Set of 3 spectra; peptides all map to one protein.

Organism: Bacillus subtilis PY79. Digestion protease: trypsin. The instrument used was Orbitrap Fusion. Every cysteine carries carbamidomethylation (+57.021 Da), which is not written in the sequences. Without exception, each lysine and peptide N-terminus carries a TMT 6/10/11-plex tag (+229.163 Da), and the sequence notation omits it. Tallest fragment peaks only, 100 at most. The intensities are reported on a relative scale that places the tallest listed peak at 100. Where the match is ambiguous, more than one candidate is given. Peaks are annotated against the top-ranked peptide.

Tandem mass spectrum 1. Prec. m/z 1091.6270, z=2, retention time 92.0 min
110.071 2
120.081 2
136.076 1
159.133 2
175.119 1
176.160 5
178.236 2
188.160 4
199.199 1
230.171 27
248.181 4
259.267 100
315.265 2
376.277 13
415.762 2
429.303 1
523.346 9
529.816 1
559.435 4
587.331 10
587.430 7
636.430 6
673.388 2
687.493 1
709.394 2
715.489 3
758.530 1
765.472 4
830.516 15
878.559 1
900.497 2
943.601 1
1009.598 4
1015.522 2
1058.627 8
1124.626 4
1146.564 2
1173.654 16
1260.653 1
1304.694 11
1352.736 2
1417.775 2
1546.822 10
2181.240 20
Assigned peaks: 230.171 = cleaved tag, 1173.654 = b6, 830.516 = b3, 376.277 = y1, 1304.694 = b7, 587.331 = b6(2+), 1546.822 = b9, 523.346 = y2, 1058.627 = b5, 587.430 = b1, 636.430 = y3, 765.472 = y4, 1009.598 = y6, 1124.626 = y7, 559.435 = a1, 715.489 = b2, 709.394 = b8(2+), 1417.775 = b8, 1352.736 = y9, 120.081 = immonium F, 943.601 = b4, 878.559 = y5, 687.493 = a2
Interpretation: KQDIDDMIELFK, 99%

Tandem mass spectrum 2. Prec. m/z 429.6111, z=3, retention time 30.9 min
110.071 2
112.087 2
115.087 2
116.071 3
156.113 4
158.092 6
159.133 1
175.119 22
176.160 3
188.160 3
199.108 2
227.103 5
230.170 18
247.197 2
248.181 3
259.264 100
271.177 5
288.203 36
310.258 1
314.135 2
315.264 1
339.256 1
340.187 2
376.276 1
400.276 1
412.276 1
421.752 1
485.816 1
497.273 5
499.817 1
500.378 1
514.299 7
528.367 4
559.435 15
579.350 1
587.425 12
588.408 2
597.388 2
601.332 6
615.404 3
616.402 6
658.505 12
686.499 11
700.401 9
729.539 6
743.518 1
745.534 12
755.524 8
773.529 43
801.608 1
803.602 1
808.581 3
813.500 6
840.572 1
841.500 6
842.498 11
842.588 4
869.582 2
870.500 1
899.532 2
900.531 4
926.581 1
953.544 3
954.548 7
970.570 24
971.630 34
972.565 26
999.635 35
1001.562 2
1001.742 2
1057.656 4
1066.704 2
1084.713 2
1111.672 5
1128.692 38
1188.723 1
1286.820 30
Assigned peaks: 773.529 = b3, 288.203 = y2, 999.635 = b5, 971.630 = a5, 1286.820 = p, 175.119 = y1, 230.170 = cleaved tag, 559.435 = a1, 587.425 = b1, 745.534 = a3, 658.505 = a2, 686.499 = b2, 700.401 = y6, 755.524 = b3-H2O, 514.299 = y4, 158.092 = y1-NH3, 601.332 = y5, 271.177 = y2-NH3, 497.273 = y4-NH3, 340.187 = internal PEL, 112.087 = immonium R-NH3, 314.135 = internal SPE
Interpretation: KVSPELR, 99%

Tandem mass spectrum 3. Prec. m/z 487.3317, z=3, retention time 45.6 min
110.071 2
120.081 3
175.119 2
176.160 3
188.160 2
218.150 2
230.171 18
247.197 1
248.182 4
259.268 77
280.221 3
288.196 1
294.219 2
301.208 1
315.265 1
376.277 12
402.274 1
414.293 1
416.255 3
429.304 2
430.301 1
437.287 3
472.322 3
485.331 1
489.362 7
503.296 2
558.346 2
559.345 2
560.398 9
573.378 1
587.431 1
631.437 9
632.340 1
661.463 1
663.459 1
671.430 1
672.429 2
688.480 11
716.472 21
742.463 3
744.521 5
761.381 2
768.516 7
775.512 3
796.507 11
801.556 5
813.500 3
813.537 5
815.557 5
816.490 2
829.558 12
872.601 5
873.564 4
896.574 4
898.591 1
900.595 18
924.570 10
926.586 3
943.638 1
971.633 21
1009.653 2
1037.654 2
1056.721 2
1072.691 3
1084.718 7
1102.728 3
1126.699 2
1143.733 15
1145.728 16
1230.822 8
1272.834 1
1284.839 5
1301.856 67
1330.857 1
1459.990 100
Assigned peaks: 1459.990 = p, 971.633 = b5, 716.472 = b2, 900.595 = b4, 230.171 = cleaved tag, 829.558 = b3, 376.277 = y1, 688.480 = a2, 560.398 = y3, 631.437 = y4, 489.362 = y2, 1084.718 = b6, 801.556 = a3, 872.601 = a4, 744.521 = y5, 873.564 = y6, 437.287 = y6(2+), 1056.721 = a6, 294.219 = b1(2+), 587.431 = b1, 943.638 = a5
Interpretation: KELAAIK, 95%

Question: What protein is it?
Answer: AB hydrolase superfamily protein YisY (yisY, O06734).

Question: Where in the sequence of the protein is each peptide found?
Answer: KQDIDDMIELFK (139-150), KVSPELR (168-174), KELAAIK (203-209).

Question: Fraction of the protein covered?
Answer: Sequence coverage is 10% (26 of 268 residues).